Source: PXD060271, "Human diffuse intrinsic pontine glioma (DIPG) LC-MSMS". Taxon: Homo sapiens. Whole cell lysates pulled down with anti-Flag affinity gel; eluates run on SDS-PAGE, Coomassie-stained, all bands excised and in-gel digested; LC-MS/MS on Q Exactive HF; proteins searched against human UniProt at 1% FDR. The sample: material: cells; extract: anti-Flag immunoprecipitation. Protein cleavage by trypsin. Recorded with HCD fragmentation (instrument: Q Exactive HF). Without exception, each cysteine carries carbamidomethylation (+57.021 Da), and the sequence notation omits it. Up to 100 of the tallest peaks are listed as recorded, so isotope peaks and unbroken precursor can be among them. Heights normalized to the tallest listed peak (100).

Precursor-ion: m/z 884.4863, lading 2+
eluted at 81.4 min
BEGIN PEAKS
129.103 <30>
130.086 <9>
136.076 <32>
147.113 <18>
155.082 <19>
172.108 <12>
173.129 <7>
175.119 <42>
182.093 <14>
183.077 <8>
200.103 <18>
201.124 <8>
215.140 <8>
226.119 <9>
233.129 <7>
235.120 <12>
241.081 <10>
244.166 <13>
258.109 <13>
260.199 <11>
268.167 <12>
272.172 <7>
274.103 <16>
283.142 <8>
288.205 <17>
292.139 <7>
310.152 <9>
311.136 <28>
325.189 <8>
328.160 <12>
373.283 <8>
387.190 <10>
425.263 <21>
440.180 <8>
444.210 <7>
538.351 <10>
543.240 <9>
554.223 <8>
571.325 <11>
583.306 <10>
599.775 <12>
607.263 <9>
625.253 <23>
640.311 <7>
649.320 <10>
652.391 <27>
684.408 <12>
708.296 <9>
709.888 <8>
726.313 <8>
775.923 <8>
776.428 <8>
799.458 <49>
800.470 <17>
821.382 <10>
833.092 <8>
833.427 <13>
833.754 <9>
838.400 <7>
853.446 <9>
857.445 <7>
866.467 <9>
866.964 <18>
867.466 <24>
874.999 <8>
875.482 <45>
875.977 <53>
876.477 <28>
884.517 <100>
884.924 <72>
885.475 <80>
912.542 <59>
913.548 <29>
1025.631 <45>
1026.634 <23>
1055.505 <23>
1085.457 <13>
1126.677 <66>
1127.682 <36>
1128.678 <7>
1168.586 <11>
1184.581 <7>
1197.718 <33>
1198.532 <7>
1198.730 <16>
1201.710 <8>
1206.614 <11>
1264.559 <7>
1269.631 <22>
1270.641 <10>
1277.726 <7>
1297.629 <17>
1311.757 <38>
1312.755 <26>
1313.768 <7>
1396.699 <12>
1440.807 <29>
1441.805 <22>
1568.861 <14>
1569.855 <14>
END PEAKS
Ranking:
1. QAQENATLLFNIHLR - near certain
PTMs: none
Bond coverage: 13 of 14
Source protein: DNA-directed RNA polymerase II subunit RPB1 (POLR2A, P24928)
Residues: 1032-1046
Observed mass: 1766.958 Da
Fragment annotation:
172.108 → a2
175.119 → y1
182.093 → b2-H2O
183.077 → b2-NH3
200.103 → b2
215.140 → TL internal
258.109 → QE internal
288.205 → y2
310.152 → b3-H2O
311.136 → b3-NH3
328.160 → b3
425.263 → y3
440.180 → b4-NH3
538.351 → y4
554.223 → b5-NH3
625.253 → b6-NH3
652.391 → y5
726.313 → b7-NH3
775.923 → y13-H2O²⁺
776.428 → y13-H2O²⁺+i
799.458 → y6
838.400 → b8-H2O
875.482 → prec-H2O²⁺
875.977 → prec-H2O²⁺+i
876.477 → prec-H2O²⁺+2i
912.542 → y7
913.548 → y7+i
1025.631 → y8
1026.634 → y8+i
1126.677 → y9
1127.682 → y9+i
1128.678 → y9+2i
1197.718 → y10
1198.730 → y10+i
1311.757 → y11
1312.755 → y11+i
1313.768 → y11+2i
1440.807 → y12
1441.805 → y12+i
1568.861 → y13
1569.855 → y13+i